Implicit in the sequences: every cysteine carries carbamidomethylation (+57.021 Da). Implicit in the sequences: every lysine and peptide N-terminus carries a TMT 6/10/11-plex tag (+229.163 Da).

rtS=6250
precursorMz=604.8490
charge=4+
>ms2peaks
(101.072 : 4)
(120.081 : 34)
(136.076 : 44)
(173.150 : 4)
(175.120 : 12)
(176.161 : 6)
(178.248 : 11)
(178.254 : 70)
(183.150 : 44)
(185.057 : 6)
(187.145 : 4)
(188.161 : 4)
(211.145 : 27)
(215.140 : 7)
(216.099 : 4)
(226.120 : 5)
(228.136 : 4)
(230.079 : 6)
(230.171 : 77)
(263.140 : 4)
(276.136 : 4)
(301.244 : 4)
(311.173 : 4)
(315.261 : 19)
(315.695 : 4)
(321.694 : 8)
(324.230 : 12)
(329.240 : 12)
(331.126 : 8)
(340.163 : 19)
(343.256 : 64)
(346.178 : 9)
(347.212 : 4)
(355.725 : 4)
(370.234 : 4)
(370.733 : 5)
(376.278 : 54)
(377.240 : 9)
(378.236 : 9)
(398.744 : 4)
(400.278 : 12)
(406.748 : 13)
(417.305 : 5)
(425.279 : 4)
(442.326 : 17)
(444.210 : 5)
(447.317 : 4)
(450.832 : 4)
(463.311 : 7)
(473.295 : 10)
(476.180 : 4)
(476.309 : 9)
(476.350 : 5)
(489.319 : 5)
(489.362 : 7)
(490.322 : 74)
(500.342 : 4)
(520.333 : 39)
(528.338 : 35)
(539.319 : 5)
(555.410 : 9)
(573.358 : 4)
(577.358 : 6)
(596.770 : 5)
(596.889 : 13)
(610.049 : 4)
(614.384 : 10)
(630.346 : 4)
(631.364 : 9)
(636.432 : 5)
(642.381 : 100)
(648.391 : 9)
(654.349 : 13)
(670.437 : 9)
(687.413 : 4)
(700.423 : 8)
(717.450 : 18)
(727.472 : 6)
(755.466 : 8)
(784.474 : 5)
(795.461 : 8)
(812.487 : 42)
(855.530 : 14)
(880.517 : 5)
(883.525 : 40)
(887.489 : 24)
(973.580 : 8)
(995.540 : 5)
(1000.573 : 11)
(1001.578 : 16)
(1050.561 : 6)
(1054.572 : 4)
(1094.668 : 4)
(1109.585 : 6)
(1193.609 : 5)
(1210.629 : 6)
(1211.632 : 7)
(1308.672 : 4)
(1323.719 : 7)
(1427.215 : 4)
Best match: LGQNLGAPILTNDYNLNK
Confidence in the match: near certain, 99%
Could also be: -
Mods: only the fixed ones
Chemical formula: C102[13C]8H180N26[15N]2O32
Calculated monoisotopic mass: 2415.3528 Da
Error: +5.8 ppm
Matched intensity: 61%
Protein match: PilT protein domain protein (Dhaf_0393, B8G1T7)
Species: Desulfitobacterium hafniense
Neutral mass: 2415.367 Da
Ions assigned: 376.278 y1 | 490.322 y2 | 717.450 y4 | 880.517 y5 | 995.540 y6 | 1109.585 y7 | 1210.629 y8 | 1323.719 y9 | 343.256 b1 | 400.278 b2 | 528.338 b3 | 642.381 b4 | 755.466 b5 | 812.487 b6 | 883.525 b7 | 473.295 y2-NH3 | 700.423 y4-NH3 | 1193.609 y8-NH3 | 795.461 b6-NH3 | 315.261 a1 | 500.342 a3 | 614.384 a4 | 727.472 a5 | 855.530 a7 | 183.150 int. PI-CO | 187.145 int. LT-CO | 211.145 int. PI | 215.140 int. LT | 216.099 int. TN | 226.120 int. GAP | 228.136 int. NL | 230.079 int. ND | 324.230 int. PIL | 331.126 int. TND | 425.279 int. PILT | 444.210 int. LTND | 539.319 int. PILTN | 654.349 int. PILTND | 101.072 Q immonium | 136.076 Y immonium | 230.171 whole tag | 1211.632 y8 isotope

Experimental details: This sample is of Desulfitobacterium hafniense DCB-2 origin. Cell pellets sonicated, SDS-solubilised, FASP digestion with Lys-C/trypsin, TMT10plex labelling, pooled, OFF-Gel fractionation into 12 fractions; nano RP C18 LC on Orbitrap Fusion Lumos, top-speed DDA with HCD. The sample: strain: DCB-2; material: cells; extract: OFF-Gel peptide fraction; fraction: 07. Enzymatic digestion was performed using trypsin. Instrument = Orbitrap Fusion Lumos; fragmentation = HCD.